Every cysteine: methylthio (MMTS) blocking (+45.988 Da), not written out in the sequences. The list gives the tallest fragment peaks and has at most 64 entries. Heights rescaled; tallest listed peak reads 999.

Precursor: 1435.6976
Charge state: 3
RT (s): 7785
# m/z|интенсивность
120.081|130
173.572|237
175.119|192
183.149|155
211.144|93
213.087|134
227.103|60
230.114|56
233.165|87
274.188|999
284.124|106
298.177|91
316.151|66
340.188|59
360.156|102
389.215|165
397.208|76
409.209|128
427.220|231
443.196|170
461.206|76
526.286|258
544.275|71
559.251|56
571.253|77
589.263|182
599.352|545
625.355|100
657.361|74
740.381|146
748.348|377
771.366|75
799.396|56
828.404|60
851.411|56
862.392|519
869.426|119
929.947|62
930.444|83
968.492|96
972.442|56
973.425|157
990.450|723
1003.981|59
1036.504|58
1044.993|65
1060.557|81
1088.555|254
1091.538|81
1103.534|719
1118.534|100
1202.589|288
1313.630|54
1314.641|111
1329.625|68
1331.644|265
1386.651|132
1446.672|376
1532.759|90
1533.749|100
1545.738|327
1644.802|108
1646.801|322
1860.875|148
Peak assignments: 274.19 [y2], 990.45 [y8], 1103.53 [y9], 599.35 [y5], 862.39 [y7], 748.35 [y6], 1446.67 [y12], 1545.74 [y13], 1646.80 [b14], 1331.64 [y11], 526.29 [internal-PISEV], 1088.56 [b9], 427.22 [internal-PISE], 175.12 [y1], 589.26 [internal-PDFTQ], 389.22 [y3], 973.43 [y8-17], 183.15 [internal-PI-28], 1860.88 [y16], 213.09 [internal-PD], 120.08 [imm F], 1314.64 [b11], 1644.80 [y14], 284.12 [internal-GPE], 360.16 [internal-PDF], 1533.75 [b13 M+1], 625.36 [internal-PISEVV], 211.14 [internal-PI], 298.18 [internal-PIS], 1532.76 [b13], 233.17 [a2], 930.44 [b16(2+) M+1], 1091.54 [y19-17(2+)], 1060.56 [a9], 397.21 [internal-LGPE], 461.21 [internal-PDFT], 657.36 [b6], 544.28 [b5], 316.15 [internal-SEV], 1044.99 [b18-18(2+)], 929.95 [b16(2+)], 227.10 [internal-PE], 340.19 [internal-PEI], 559.25 [internal-PEFAN], 230.11 [internal-TQ], 972.44 [y8-18], 1313.63 [y11-18]
Ranked matches:
1. FLGPEIFFHPEFANPDFTQPISEVVDEVIQNCPIDVR	99%
Modifications: only the fixed ones; Elemental formula: C198H290N46O58S2; Error: +2.6 ppm; Cleavages seen: 20 of 36; Protein match: Actin-related protein 3 (Actr3, Q99JY9); Protein's organism: Mus musculus

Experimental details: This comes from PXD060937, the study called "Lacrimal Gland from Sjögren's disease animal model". Origin (species): Mus musculus. Experimental condition: material: lacrimal gland; strain: NOR/LtJ (NOD-derived); health: Sjögren's disease model (dry eye); time: 38 weeks of age; extract: urea lysate, S-Trap tryptic digest. The peptides come from proteins digested with trypsin. MS instrument: Orbitrap Fusion ETD | fragmentation: HCD.